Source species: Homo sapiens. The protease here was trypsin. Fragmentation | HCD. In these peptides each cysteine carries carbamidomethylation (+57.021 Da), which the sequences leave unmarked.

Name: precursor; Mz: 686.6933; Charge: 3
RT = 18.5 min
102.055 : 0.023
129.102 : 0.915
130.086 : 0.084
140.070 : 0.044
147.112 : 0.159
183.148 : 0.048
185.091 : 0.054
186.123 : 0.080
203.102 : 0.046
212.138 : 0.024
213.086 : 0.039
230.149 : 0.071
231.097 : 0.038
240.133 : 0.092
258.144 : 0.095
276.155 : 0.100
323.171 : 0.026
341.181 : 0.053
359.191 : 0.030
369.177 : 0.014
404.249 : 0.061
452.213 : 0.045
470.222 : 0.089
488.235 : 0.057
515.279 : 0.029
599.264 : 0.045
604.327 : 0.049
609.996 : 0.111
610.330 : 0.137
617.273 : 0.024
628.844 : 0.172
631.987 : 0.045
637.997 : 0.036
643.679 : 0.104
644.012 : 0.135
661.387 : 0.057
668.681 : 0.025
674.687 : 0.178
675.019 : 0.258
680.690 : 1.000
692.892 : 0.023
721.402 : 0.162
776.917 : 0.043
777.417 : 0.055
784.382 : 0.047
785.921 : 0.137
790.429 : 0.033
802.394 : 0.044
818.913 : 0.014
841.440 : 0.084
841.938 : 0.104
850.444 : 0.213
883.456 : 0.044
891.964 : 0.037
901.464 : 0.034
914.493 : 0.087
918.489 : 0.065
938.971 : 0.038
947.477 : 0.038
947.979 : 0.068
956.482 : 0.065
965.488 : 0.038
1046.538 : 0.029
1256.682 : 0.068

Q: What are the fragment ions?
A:
147.112,y1+ +K
276.155,y2+ +E
404.249,y3+ +K
661.387,y5+ +KE
790.429,y6+ +E
918.489,y7+ +Q
1046.538,y8+ +Q
1256.682,y10+ +PL
628.844,y10++
692.892,y11++ +K
721.402,y12++ +G
785.921,y13++ +E
850.444,y14++ +E
914.493,y15++ +K
609.996,y15+++
643.679,y16+++ +T
231.097,b2+ +ET
359.191,b3+ +K
488.235,b4+ +E
617.273,b5+ +E
802.394,b7+ +GK
891.964,b15++
956.482,b16++ +E
129.102,y1-H2O+
130.086,y1-NH3+
258.144,y2-H2O+
515.279,y4-H2O+
901.464,y7-NH3+
776.917,y13-H2O++
777.417,y13-NH3++
841.440,y14-H2O++
841.938,y14-NH3++
213.086,b2-H2O+
341.181,b3-H2O+
470.222,b4-H2O+
599.264,b5-H2O+
784.382,b7-H2O+
818.913,b14-H2O++
883.456,b15-NH3++
947.477,b16-H2O++
947.979,b16-NH3++
102.055,a1+
203.102,a2+
680.690,precursor-H2O+++
186.123,internal-GK
212.138,internal-TK-H2O
230.149,internal-TK
610.330,y15+++ isotope
644.012,y16+++ isotope

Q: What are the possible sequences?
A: ETKEEGKPLQQEKEKEK
Confidence: 99%
Other possibilities: n/a